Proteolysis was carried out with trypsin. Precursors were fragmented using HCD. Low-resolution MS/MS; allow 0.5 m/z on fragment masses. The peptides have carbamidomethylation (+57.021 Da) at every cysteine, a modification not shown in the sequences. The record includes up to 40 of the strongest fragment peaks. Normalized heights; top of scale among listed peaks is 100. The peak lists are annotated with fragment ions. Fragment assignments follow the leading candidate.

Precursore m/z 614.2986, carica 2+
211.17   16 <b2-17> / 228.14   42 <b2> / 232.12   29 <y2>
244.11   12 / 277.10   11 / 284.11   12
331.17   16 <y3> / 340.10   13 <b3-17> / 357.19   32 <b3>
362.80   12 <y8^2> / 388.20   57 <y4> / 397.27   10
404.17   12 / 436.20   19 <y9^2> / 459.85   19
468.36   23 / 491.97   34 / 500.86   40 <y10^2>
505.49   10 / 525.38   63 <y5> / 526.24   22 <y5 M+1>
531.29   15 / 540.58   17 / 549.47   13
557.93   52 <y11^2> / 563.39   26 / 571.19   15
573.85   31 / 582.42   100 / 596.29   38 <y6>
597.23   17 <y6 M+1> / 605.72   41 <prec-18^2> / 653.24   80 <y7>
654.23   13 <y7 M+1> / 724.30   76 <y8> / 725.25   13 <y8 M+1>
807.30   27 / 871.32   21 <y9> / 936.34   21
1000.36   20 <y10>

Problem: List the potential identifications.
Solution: LNEM[Oxidation]AGAHGVGR, 99%

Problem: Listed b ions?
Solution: b2 and b3.